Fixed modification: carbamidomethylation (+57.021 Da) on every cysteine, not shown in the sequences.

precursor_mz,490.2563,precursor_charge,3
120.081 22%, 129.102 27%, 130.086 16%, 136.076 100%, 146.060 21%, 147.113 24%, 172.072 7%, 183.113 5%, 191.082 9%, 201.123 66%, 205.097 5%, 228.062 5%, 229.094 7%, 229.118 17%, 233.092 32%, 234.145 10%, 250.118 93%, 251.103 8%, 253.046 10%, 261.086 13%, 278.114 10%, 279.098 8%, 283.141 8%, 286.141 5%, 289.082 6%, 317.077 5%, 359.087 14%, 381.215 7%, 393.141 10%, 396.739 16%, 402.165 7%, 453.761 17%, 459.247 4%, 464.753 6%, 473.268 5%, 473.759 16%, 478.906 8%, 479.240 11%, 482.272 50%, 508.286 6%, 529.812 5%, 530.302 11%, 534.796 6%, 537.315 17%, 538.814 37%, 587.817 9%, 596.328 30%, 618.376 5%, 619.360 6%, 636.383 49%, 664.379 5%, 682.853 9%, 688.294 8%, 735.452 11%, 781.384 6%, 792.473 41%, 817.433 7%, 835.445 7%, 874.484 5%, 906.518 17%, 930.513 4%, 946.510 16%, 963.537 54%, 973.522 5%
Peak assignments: F immonium 120.081 | y1-H2O+ 129.102 | y1-NH3+ 130.086 | Y immonium 136.076 | y1+ 147.113 | internal-GN 172.072 | internal-DL-CO 201.123 | internal-GNG 229.094 | internal-DL 229.118 | y2+ 234.145 | a2+ 250.118 | internal-YD-CO 251.103 | b2-NH3+ 261.086 | b2+ 278.114 | internal-YD 279.098 | internal-DLG 286.141 | y3+ 381.215 | b3+ 393.141 | y7++ 396.739 | y8++ 453.761 | y9-H2O++ 473.268 | y9-NH3++ 473.759 | y9++ 482.272 | y10-H2O++ 529.812 | y10-NH3++ 530.302 | y4+ 537.315 | y10++ 538.814 | y11-NH3++ 587.817 | y11++ 596.328 | y5-H2O+ 618.376 | y5-NH3+ 619.360 | y5+ 636.383 | y6+ 735.452 | y7+ 792.473 | y8+ 906.518 | y9-NH3+ 946.510 | y9+ 963.537
Shortlist:
#1 NYDLGNGVVRFSK (very strong, 99%)
Mods: none; Explained intensity: 79%; Backbone bonds with an ion: 11 of 12; Protein: Large ribosomal subunit protein eL6 (LOC113503104, A0A7E5WJ27); Location: 30-42

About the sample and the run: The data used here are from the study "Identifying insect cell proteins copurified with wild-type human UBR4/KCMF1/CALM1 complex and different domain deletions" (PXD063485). Organism of origin: Trichoplusia ni. The sample: strain: High Five cells; material: purified recombinant human UBR4/KCMF1/CALM1 complex with copurified insect proteins; extract: HisTrap affinity and size-exclusion purification. The peptides result from digestion with trypsin. MS instrument: Orbitrap Exploris 480 | fragmentation: HCD.